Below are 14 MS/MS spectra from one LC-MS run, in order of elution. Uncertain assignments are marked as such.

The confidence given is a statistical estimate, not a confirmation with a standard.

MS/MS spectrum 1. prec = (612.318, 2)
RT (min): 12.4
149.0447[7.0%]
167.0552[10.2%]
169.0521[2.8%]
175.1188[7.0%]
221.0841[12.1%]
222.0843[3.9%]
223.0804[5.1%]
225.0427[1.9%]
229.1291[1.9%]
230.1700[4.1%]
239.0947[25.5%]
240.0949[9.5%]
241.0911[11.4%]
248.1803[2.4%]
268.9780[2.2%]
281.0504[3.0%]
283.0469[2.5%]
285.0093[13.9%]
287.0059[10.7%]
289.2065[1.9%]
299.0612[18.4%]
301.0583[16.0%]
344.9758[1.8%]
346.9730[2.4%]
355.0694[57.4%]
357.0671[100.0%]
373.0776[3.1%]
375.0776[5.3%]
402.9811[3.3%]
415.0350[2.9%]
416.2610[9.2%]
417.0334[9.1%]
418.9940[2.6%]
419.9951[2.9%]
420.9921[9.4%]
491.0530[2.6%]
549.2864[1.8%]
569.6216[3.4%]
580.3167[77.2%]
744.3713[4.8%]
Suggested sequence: [TMT6plex]-SASM[Oxidation]ADAVAR (tentative)
Fragment matches: y1 at 175.1188, y4 at 416.2610, y2-NH3 at 229.1291, b6-CH4SO at 744.3713, a1 at 289.2065, precursor-CH4SO++ at 580.3167, intact tag at 230.1700

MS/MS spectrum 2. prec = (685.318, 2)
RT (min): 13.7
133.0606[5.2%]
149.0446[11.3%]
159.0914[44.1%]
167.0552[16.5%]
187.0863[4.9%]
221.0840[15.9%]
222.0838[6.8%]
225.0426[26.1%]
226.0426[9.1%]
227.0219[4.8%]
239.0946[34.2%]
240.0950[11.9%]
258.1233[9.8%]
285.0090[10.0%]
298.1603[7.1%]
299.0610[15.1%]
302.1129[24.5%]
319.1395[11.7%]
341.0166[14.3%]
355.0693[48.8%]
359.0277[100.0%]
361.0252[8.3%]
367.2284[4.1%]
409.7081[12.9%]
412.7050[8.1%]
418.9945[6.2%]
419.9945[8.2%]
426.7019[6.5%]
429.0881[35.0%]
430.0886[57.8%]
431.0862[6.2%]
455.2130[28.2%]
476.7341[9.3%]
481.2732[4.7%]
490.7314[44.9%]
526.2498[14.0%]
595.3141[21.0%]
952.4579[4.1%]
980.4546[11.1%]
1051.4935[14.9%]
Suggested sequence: [TMT6plex]-HNNPC[Carbamidomethyl]GAAWN (confident)
Bonds covered: 8 of 9 | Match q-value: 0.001 | Species: Oceanidesulfovibrio marinus
Fragment matches: y1 at 133.0606, y2 at 319.1395, b1 at 367.2284, b2 at 481.2732, b3 at 595.3141, b5++ at 426.7019, b6++ at 455.2130, b7 at 980.4546, b7++ at 490.7314, b8 at 1051.4935, b8++ at 526.2498, y2-NH3 at 302.1129, a7 at 952.4579, Imm-W at 159.0914

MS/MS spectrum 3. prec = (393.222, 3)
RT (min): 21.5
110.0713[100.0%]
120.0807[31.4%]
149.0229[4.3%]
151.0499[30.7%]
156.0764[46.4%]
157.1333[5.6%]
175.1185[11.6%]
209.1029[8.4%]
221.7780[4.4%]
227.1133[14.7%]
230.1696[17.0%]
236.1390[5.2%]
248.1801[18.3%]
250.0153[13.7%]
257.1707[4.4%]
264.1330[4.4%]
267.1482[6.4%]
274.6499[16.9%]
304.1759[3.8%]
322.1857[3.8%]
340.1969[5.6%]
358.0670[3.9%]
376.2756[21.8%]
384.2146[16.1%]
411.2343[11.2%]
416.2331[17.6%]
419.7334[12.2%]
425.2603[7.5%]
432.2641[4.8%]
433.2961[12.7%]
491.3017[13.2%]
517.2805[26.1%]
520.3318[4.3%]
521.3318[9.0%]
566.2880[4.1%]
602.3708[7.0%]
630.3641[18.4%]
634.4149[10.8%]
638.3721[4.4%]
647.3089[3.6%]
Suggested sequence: [TMT6plex]-ADTLHALAH (confident)
Bonds covered: 7 of 8 | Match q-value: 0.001
Fragment matches: y1 at 156.0764, y2 at 227.1133, y3 at 340.1969, y4 at 411.2343, y5++ at 274.6499, b2 at 416.2331, b3 at 517.2805, b4 at 630.3641, b5++ at 384.2146, b6++ at 419.7334, y2-H2O at 209.1029, y3-H2O at 322.1857, a4 at 602.3708, Imm-H at 110.0713, intact tag at 230.1696

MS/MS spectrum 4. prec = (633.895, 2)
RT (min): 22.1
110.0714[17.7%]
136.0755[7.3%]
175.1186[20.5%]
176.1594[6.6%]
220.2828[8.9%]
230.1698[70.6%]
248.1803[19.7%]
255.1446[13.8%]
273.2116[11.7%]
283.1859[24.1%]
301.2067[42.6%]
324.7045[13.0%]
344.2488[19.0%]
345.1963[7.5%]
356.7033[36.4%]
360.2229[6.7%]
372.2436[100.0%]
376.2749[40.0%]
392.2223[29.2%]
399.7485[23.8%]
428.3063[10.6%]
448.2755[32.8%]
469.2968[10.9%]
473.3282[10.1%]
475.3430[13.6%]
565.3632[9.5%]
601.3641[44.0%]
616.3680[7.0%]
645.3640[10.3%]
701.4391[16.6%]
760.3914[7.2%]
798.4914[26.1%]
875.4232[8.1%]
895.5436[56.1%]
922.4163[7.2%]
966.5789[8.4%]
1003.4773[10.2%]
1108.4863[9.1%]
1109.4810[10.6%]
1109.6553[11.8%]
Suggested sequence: [TMT6plex]-AAPPPEVK[TMT6plex] (confident)
Bonds covered: 6 of 7 | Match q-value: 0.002 | Species: Oceanidesulfovibrio marinus
Fragment matches: y1 at 376.2749, y2 at 475.3430, y4 at 701.4391, y5 at 798.4914, y5++ at 399.7485, y6 at 895.5436, y6++ at 448.2755, y7 at 966.5789, b1 at 301.2067, b2 at 372.2436, b3 at 469.2968, a1 at 273.2116, a2 at 344.2488, intact tag at 230.1698

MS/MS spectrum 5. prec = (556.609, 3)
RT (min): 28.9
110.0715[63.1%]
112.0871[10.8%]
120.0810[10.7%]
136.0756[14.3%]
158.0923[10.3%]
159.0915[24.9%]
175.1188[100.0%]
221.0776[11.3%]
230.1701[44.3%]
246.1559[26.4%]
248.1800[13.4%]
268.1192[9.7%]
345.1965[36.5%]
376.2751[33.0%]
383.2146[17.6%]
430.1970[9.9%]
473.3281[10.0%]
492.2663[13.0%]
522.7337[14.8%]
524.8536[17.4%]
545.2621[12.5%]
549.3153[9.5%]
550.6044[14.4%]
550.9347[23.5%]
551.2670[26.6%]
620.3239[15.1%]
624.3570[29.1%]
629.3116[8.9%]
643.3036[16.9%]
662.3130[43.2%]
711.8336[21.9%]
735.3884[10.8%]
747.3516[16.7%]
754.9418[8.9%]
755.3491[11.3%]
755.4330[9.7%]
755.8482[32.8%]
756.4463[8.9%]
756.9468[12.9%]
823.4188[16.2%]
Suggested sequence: [TMT6plex]-DFQSWELQHAR with a sodium ion in place of a proton (+21.982 Da) (unlocalised) (fairly confident)
Species: Oceanidesulfovibrio marinus
Fragment matches: y1 at 175.1188, y2 at 246.1559, y3 at 383.2146, y5 at 624.3570, y10++ at 662.3130, b1 at 345.1965, b2 at 492.2663, b3 at 620.3239, b9++ at 711.8336, b10++ at 747.3516, y1-NH3 at 158.0923, precursor-H2O+++ at 550.6044, precursor-NH3+++ at 550.9347, Imm-H at 110.0715, Imm-R-NH3 at 112.0871, Imm-F at 120.0810, Imm-W at 159.0915, intact tag at 230.1701, precursor-NH3+++ M+1 at 551.2670

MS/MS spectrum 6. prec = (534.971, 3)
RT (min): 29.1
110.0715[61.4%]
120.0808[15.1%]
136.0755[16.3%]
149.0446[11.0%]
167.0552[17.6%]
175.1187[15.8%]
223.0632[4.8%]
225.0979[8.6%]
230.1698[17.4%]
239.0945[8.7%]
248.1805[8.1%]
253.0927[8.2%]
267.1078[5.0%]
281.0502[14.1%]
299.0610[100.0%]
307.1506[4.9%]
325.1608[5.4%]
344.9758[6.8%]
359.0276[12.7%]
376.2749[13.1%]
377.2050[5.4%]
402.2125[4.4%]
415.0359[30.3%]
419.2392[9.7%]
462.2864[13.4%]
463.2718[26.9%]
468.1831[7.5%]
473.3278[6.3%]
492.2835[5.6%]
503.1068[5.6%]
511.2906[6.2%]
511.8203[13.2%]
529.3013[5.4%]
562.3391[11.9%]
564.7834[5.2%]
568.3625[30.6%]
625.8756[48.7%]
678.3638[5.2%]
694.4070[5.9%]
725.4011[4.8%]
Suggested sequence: AGSHDLVFK[TMT6plex]PFR (confident)
Bonds covered: 9 of 11 | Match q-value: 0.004
Fragment matches: y1 at 175.1187, y3 at 419.2392, y5++ at 462.2864, y6++ at 511.8203, y7++ at 568.3625, y8++ at 625.8756, y9++ at 694.4070, y9+++ at 463.2718, y10+++ at 492.2835, y11+++ at 511.2906, b5 at 468.1831, y3-NH3 at 402.2125, Imm-H at 110.0715, Imm-F at 120.0808, intact tag at 230.1698

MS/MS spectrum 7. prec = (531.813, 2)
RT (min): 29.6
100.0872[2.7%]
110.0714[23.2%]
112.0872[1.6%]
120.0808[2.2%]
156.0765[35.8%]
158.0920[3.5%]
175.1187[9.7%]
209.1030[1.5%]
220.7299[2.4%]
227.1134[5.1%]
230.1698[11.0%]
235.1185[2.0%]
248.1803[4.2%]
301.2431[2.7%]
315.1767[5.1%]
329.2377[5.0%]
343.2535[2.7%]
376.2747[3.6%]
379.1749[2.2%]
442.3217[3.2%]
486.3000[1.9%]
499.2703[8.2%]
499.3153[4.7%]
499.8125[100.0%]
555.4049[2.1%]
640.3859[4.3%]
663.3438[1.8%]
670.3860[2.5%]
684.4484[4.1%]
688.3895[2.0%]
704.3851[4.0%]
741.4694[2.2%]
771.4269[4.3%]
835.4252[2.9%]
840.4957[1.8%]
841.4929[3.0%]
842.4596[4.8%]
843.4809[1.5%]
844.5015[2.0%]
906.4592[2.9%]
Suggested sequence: [TMT6plex]-VLLEGM[Oxidation]R (leaning)
Fragment matches: y1 at 175.1187, y3 at 379.1749, b1 at 329.2377, b2 at 442.3217, b3 at 555.4049, b4 at 684.4484, b5 at 741.4694, y1-NH3 at 158.0920, y3-CH4SO at 315.1767, y6-CH4SO at 670.3860, a1 at 301.2431, precursor-CH4SO++ at 499.8125, Imm-R-NH3 at 112.0872, intact tag at 230.1698

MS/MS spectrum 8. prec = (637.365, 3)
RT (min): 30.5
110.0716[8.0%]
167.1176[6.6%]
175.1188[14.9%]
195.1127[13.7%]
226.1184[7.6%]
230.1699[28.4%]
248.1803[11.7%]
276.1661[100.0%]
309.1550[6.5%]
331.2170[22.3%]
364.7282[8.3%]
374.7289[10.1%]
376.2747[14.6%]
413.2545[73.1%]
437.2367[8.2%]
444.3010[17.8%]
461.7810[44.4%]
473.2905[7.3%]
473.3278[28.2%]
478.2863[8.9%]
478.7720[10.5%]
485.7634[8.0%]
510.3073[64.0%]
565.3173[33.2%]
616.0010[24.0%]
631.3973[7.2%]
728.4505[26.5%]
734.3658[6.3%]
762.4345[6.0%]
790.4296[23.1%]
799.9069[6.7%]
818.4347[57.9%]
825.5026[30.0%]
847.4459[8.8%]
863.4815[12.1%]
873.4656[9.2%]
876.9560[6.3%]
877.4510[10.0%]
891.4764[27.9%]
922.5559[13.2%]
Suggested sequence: [TMT6plex]-TFSPQTPPPPGTPK[TMT6plex] (confident)
Bonds covered: 11 of 13 | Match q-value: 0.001 | Species: Oceanidesulfovibrio marinus
Fragment matches: y1 at 376.2747, y2 at 473.3278, y4 at 631.3973, y5 at 728.4505, y5++ at 364.7282, y6 at 825.5026, y6++ at 413.2545, y7 at 922.5559, y7++ at 461.7810, y8++ at 510.3073, b1 at 331.2170, b2 at 478.2863, b3 at 565.3173, b5 at 790.4296, b6 at 891.4764, b6-H2O at 873.4656, a5 at 762.4345, a6 at 863.4815, internal PP-CO at 167.1176, internal PP at 195.1127, internal PQ at 226.1184, intact tag at 230.1699

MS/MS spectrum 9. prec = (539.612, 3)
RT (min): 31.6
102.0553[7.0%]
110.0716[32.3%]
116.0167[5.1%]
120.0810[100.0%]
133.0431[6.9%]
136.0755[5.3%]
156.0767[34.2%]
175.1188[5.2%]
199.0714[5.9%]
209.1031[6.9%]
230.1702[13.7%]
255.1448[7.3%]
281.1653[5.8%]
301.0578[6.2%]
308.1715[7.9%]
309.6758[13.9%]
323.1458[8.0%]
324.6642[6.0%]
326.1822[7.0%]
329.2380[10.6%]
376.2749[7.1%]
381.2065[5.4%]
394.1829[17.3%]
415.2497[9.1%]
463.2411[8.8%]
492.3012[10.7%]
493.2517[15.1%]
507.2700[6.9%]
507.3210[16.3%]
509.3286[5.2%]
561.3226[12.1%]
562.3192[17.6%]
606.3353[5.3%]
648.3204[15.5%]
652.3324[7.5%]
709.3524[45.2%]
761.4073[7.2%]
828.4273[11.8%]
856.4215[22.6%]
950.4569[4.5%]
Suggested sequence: [TMT6plex]-VYC[Carbamidomethyl]GFLGQHAVH (confident)
Bonds covered: 10 of 11 | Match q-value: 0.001 | Species: Oceanidesulfovibrio marinus
Fragment matches: y1 at 156.0767, y2 at 255.1448, y3 at 326.1822, y4 at 463.2411, y6 at 648.3204, y6++ at 324.6642, y7 at 761.4073, y7++ at 381.2065, b1 at 329.2380, b2 at 492.3012, b3 at 652.3324, b4 at 709.3524, b5 at 856.4215, y3-H2O at 308.1715, a5 at 828.4273, internal HA at 209.1031, internal GQH at 323.1458, internal GQHA at 394.1829, Imm-H at 110.0716, Imm-F at 120.0810, Imm-C(cam) at 133.0431, Imm-Y at 136.0755, intact tag at 230.1702

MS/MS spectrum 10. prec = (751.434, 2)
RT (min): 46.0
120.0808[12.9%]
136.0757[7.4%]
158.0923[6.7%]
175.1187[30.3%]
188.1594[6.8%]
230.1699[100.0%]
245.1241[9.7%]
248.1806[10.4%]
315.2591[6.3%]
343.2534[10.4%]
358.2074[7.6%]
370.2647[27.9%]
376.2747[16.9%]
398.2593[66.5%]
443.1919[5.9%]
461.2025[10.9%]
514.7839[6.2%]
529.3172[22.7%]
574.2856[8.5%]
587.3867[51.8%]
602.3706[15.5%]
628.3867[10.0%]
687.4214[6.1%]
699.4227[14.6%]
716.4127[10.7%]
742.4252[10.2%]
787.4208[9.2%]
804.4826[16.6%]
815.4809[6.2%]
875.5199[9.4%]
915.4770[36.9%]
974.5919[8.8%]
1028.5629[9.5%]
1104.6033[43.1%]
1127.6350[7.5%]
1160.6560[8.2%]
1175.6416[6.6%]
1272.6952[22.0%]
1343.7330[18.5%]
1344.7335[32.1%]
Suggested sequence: [TMT6plex]-PAPGFTDLVLSR (confident)
Bonds covered: 6 of 11 | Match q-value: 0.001
Fragment matches: y1 at 175.1187, y5 at 587.3867, y10 at 1104.6033, y11 at 1175.6416, b2 at 398.2593, b7 at 915.4770, b8 at 1028.5629, b9 at 1127.6350, y1-NH3 at 158.0923, y2-NH3 at 245.1241, y3-NH3 at 358.2074, a2 at 370.2647, precursor-H2O++ at 742.4252, Imm-F at 120.0808, intact tag at 230.1699

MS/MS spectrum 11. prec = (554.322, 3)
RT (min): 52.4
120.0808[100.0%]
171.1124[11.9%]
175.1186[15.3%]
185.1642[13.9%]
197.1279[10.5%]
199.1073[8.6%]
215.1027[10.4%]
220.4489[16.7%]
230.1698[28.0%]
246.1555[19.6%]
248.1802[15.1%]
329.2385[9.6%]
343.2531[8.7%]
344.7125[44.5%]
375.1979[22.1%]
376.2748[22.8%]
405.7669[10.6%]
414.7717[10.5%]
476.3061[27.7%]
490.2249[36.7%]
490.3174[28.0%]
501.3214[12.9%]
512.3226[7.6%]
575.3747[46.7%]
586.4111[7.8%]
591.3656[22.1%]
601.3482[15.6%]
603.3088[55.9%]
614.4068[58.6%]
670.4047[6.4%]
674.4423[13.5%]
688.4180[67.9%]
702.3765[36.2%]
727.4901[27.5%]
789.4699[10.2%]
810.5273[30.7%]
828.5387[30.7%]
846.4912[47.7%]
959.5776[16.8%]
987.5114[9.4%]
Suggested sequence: [TMT6plex]-VFVVDGLVIDEAR (confident)
Bonds covered: 12 of 12 | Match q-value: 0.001 | Species: Oceanidesulfovibrio marinus
Fragment matches: y1 at 175.1186, y2 at 246.1555, y3 at 375.1979, y4 at 490.2249, y5 at 603.3088, y6 at 702.3765, y9 at 987.5114, b1 at 329.2385, b2 at 476.3061, b3 at 575.3747, b4 at 674.4423, b5 at 789.4699, b6 at 846.4912, b7 at 959.5776, internal GL at 171.1124, internal VD at 215.1027, Imm-F at 120.0808, intact tag at 230.1698

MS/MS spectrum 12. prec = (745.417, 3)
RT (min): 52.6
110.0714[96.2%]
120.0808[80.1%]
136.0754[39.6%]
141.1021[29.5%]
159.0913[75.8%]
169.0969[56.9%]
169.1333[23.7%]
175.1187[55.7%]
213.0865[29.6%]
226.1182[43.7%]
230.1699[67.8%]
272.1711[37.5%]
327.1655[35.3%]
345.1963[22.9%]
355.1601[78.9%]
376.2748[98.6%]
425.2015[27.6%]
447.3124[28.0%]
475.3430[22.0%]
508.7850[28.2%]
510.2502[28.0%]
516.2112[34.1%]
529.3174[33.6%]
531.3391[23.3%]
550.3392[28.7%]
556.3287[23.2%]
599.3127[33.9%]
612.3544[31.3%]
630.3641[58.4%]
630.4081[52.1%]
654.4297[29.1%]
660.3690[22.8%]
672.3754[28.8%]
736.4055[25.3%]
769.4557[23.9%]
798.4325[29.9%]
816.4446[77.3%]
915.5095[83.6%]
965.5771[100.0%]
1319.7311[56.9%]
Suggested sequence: [TMT6plex]-EAVTWVPAGEPVDAVLVPR (confident)
Bonds covered: 9 of 18 | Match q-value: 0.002 | Species: Oceanidesulfovibrio marinus
Fragment matches: y1 at 175.1187, y2 at 272.1711, y6 at 654.4297, y7 at 769.4557, y9 at 965.5771, y13 at 1319.7311, y13++ at 660.3690, b3 at 529.3174, b4 at 630.3641, b5 at 816.4446, b6 at 915.5095, b4-H2O at 612.3544, b5-H2O at 798.4325, internal PAG at 226.1182, internal PAGE at 355.1601, Imm-W at 159.0913, intact tag at 230.1699

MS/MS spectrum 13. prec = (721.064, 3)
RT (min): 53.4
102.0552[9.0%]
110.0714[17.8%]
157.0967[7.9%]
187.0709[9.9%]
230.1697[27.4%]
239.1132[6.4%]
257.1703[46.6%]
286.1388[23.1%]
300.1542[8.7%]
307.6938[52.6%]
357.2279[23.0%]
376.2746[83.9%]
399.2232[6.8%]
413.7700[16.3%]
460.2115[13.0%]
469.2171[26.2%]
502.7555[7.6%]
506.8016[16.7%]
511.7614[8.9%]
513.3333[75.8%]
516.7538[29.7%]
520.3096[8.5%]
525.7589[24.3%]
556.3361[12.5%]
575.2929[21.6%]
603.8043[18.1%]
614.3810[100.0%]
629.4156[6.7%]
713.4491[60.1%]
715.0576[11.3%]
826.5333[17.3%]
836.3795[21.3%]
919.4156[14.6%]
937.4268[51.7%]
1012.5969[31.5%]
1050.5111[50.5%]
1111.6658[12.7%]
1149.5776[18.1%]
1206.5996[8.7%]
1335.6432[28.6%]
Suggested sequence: [TMT6plex]-C[Carbamidomethyl]LW[Dioxidation]DTIVGEIVTHK[TMT6plex] (fairly confident)
Bonds covered: 10 of 13 | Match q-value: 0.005 | Species: Oceanidesulfovibrio marinus
Fragment matches: y1 at 376.2746, y2 at 513.3333, y2++ at 257.1703, y3 at 614.3810, y3++ at 307.6938, y4 at 713.4491, y4++ at 357.2279, y5 at 826.5333, y5++ at 413.7700, y7 at 1012.5969, y7++ at 506.8016, y8 at 1111.6658, y8++ at 556.3361, b4 at 836.3795, b5 at 937.4268, b6 at 1050.5111, b7 at 1149.5776, b8 at 1206.5996, b9 at 1335.6432, b5-H2O at 919.4156, precursor-H2O+++ at 715.0576, internal VG at 157.0967, internal GE at 187.0709, internal TH at 239.1132, internal VGE at 286.1388, internal GEI at 300.1542, internal IVGE at 399.2232, Imm-E at 102.0552, Imm-H at 110.0714, intact tag at 230.1697

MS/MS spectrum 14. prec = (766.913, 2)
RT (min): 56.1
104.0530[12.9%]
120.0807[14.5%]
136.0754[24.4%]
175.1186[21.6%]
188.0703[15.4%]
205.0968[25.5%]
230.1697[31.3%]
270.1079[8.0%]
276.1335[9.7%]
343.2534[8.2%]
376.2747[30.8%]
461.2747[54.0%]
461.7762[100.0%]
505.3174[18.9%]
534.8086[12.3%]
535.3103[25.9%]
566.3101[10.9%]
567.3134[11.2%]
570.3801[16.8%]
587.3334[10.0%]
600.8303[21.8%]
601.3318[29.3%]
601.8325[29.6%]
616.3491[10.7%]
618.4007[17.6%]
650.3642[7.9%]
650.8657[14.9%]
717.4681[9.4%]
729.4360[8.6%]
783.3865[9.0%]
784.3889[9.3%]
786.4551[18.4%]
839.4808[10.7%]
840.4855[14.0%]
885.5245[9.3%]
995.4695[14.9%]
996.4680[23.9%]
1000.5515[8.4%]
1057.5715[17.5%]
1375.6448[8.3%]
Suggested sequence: [TMT6plex]-LASDLGVDGISAW (confident)
Bonds covered: 9 of 12 | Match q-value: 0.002
Fragment matches: y1 at 205.0968, y2 at 276.1335, b1 at 343.2534, b4 at 616.3491, b5 at 729.4360, b6 at 786.4551, b7 at 885.5245, b8 at 1000.5515, b9 at 1057.5715, intact tag at 230.1697

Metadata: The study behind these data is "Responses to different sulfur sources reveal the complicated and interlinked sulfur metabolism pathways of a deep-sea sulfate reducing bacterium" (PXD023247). The analysed material came from Oceanidesulfovibrio marinus. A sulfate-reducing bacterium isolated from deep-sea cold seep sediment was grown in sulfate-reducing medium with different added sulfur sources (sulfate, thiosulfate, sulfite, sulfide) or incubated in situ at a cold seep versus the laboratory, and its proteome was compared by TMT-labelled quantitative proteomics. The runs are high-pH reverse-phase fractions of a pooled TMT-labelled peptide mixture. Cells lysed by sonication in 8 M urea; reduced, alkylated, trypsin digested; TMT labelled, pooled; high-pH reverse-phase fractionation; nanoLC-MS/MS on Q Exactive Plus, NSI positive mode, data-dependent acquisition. Sample details: run type: fraction series; strain: CS1; material: cells. The protease here was trypsin. Instrument used: Q Exactive Plus. Fragmentation used: HCD.